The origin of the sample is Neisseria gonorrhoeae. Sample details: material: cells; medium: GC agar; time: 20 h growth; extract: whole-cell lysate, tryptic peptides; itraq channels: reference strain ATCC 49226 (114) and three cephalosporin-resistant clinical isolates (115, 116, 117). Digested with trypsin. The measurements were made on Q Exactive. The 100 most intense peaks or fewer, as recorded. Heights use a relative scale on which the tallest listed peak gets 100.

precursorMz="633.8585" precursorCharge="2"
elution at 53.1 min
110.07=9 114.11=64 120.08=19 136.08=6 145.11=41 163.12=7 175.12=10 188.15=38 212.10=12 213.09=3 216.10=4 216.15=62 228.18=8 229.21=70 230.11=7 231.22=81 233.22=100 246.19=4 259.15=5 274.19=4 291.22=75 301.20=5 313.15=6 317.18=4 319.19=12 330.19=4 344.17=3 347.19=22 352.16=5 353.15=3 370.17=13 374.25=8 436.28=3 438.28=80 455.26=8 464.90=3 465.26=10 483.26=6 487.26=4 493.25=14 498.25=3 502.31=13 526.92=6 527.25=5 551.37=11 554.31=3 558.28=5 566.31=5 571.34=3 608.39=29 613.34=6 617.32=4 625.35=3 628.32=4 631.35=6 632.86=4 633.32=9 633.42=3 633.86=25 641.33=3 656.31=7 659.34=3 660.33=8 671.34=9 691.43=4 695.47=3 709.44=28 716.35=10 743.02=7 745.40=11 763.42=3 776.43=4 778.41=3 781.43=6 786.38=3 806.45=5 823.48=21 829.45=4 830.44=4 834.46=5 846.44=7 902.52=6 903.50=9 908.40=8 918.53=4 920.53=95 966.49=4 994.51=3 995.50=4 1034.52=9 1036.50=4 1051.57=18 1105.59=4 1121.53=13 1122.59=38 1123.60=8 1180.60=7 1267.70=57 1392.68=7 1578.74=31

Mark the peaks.
114.11 (reporter ion); 120.08 (imm(F)); 145.11 (tag ion); 188.15 (a1); 212.10 (internal-PN); 216.15 (b1); 274.19 (y1-NH3); 291.22 (y1); 313.15 (internal-PNT); 319.19 (a2); 347.19 (b2); 370.17 (internal-PNTG); 438.28 (y2); 483.26 (internal-PNTGI); 551.37 (y3); 558.28 (b4); 608.39 (y4); 625.35 (precursor-NH3++); 633.86 (precursor++); 641.33 (b5-H2O); 659.34 (b5); 691.43 (y5-H2O); 709.44 (y5); 716.35 (b6); 806.45 (y6-NH3); 823.48 (y6); 829.45 (b7); 902.52 (y7-H2O); 903.50 (y7-NH3); 920.53 (y7); 1051.57 (y8)

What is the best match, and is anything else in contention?
[+144.1021]-AMPNTGIFK[+144.1021] [0.99]

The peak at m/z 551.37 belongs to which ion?
Ion: y3. m/z: 551.37. Corresponds to the last 3 residues (IFK), charge 1+.

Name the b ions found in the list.
b1, b2, b4, b5, b6 and b7.